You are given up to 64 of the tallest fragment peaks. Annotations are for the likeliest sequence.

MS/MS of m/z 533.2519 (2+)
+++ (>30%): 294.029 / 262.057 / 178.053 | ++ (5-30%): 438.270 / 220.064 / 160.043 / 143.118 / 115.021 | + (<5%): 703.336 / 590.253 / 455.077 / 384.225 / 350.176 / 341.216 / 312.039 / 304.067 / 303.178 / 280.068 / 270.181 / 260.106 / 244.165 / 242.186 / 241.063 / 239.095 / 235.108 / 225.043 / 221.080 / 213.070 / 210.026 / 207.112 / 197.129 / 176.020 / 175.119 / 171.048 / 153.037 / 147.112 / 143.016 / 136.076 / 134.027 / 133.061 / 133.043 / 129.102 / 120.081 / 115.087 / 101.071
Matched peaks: 101.071 imm Q | 120.081 imm F | 175.119 y1 | 207.112 a2 | 235.108 b2 | 303.178 y2 | 590.253 y5 | 703.336 y6
Peptide matches:
1) SFQLGDDQR, probability 0.90
Modified residues: none; Formula: C44H68N14O17; Theoretical neutral mass: 1064.4887 Da; Share of listed intensity explained: 7%; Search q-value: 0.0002; Measured neutral mass: 1064.489 Da; Order not fixed by the main ion series: S1-F2, G5-D7

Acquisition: Proteins were cut into peptides with trypsin. Acquisition was done on Orbitrap Fusion. Where isotope peaks gave a fragment's charge, it was converted to its singly charged m/z.